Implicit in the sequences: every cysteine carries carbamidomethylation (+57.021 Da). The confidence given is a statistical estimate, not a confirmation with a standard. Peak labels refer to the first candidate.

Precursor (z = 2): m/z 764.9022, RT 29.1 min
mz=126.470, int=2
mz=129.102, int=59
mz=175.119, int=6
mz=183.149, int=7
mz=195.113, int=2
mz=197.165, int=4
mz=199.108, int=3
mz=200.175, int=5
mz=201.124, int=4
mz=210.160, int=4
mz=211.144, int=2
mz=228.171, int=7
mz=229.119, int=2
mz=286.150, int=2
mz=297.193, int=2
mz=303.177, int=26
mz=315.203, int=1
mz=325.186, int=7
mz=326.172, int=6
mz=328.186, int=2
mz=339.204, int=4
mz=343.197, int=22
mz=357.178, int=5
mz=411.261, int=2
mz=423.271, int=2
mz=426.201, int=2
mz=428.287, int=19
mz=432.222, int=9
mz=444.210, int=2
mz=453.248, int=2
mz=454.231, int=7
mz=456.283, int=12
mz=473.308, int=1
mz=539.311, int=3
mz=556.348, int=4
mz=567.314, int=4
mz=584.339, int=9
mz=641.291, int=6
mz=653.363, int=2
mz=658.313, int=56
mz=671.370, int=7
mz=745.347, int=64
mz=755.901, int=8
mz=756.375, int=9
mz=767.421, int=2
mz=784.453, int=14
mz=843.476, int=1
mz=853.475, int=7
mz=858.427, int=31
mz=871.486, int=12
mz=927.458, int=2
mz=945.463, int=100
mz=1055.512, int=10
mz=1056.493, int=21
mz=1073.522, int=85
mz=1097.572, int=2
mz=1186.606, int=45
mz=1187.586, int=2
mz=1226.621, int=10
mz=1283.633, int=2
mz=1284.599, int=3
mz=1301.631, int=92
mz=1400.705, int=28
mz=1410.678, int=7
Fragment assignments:
- 175.119: y1 +R
- 303.177: y2 +Q
- 432.222: y3 +E
- 658.313: y5 +PE
- 745.347: y6 +S
- 858.427: y7 +L
- 945.463: y8 +S
- 1073.522: y9 +Q
- 1186.606: y10 +I
- 1301.631: y11 +D
- 1400.705: y12 +V
- 228.171: b2 +KV
- 343.197: b3 +D
- 456.283: b4 +I
- 584.339: b5 +Q
- 671.370: b6 +S
- 784.453: b7 +L
- 871.486: b8 +S
- 1097.572: b10 +PE
- 1226.621: b11 +E
- 286.150: y2-NH3
- 641.291: y5-NH3
- 927.458: y8-H2O
- 1055.512: y9-H2O
- 1056.493: y9-NH3
- 1283.633: y11-H2O
- 1284.599: y11-NH3
- 210.160: b2-H2O
- 211.144: b2-NH3
- 325.186: b3-H2O
- 326.172: b3-NH3
- 567.314: b5-NH3
- 653.363: b6-H2O
- 767.421: b7-NH3
- 853.475: b8-H2O
- 200.175: a2
- 315.203: a3
- 428.287: a4
- 556.348: a5
- 755.901: precursor-H2O(2+)
- 201.124: int SL
- 229.119: int DI
- 328.186: int VDI
- 357.178: int DIQ
- 444.210: int DIQS
Leading candidate: KVDIQSLSPEEQR (confident)
Mods: none; Theoretical neutral mass: 1527.7893 Da; Mass error: +0.4 ppm; Cleavages seen: 11 of 12; Protein: mRNA stability protein (SMACR_06285, A0A8S8ZWM3); Protein positions: 8-20; Organism: Sordaria macrospora; Precursor neutral mass: 1527.790 Da; Residues the ladder does not order: P9-E10

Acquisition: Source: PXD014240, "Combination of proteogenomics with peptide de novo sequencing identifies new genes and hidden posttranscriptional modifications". The sample under study is from Sordaria macrospora. Sample conditions: strain: R19027 (wild type); genotype: wild type; genome: PRJNA391581; material: mycelium; time: 7 days; medium: BMM liquid medium; method: trypsin digestion, pH 8. Proteolysis: trypsin.